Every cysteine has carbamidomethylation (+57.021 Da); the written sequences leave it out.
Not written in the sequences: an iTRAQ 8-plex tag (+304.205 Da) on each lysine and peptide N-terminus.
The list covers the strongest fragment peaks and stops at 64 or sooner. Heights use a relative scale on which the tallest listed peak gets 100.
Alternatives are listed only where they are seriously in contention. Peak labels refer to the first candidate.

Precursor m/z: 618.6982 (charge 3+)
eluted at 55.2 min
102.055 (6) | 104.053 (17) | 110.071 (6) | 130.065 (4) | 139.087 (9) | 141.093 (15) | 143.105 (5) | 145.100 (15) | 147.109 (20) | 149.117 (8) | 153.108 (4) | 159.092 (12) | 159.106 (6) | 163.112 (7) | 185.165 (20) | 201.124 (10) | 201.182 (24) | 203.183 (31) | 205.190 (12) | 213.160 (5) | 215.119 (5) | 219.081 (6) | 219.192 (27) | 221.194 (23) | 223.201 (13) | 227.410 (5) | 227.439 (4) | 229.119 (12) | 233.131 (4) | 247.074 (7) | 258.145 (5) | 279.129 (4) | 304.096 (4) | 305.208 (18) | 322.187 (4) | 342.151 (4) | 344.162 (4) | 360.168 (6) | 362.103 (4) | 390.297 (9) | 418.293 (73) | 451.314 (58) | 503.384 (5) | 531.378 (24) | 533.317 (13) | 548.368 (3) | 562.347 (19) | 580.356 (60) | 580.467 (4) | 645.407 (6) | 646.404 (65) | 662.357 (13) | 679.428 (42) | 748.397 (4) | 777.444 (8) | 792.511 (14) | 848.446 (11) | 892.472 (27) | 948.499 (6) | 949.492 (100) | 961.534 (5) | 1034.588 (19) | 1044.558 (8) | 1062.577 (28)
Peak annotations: 451.314 y1 +K, 580.356 y2 +E, 679.428 y3 +V, 792.511 y4 +I, 662.357 y9++, 418.293 b1 +L, 531.378 b2 +L, 646.404 b3 +D, 777.444 b4 +M, 892.472 b5 +D, 949.492 b6 +G, 1062.577 b7 +I, 562.347 y2-H2O, 1044.558 b7-H2O, 390.297 a1, 503.384 a2, 185.165 internal IV-CO, 201.124 internal LD-CO, 213.160 internal IV, 219.081 internal DM-CO, 229.119 internal LD, 247.074 internal DM, 304.096 internal MDG, 102.055 Imm-E, 104.053 Imm-M, 305.208 cleaved tag
Sequences that fit:
#1 LLDMDGIIVEK (99%)
Modified residues: only the fixed ones | Chemical formula: C69[13C]14H144N18[15N]2O24S | Theoretical neutral mass: 1853.0793 Da | Precursor error: -3.5 ppm | Backbone bonds with an ion: 10 of 10 | Protein's organism: Capra hircus | Residues the ladder does not order: none

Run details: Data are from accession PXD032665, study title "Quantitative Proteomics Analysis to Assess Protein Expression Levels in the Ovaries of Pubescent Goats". organism=Capra hircus. Recorded for this sample: strain: Anhui white goat; material: ovary; itraq mix: prepubertal and pubertal ovaries. The peptides come from proteins digested with trypsin. Spectrometer: Q Exactive HF.